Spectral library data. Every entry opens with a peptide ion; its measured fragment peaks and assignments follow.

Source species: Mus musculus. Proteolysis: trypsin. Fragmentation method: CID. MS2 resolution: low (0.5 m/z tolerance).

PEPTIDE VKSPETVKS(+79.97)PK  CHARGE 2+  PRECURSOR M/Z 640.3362
228.41 / 3% (b2)
244.65 / 3%
297.02 / 2%
315.11 / 4% (b3)
411.15 / 2% (y3)
477.85 / 4% (y9-H3PO4 2+)
526.98 / 15% (y9 2+)
541.65 / 3%
555.80 / 5%
556.45 / 3%
576.50 / 4%
582.66 / 16%
591.55 / 100% (prec-H3PO4 2+)
592.54 / 3%
606.65 / 2%
607.54 / 2%
615.42 / 2%
616.41 / 2%
617.10 / 4%
617.98 / 2%
621.33 / 17% (y5-NH3)
622.61 / 4%
631.61 / 43% (prec-H2O 2+)
632.62 / 2%
678.45 / 4%
741.57 / 3% (b7)
867.56 / 2% (y8-H3PO4)
868.50 / 3% (y7)
869.64 / 6% (b8)
885.52 / 2%
920.53 / 3%
921.66 / 2%
938.56 / 4% (b9-H3PO4)
954.58 / 4% (y9-H3PO4)
955.55 / 3% (y9-H3PO4 M+1)
965.49 / 13% (y8)
966.48 / 7% (y8 M+1)
1034.47 / 4% (y9-H2O)
1052.52 / 17% (y9)
1053.48 / 5% (y9 M+1)
Probability: 99%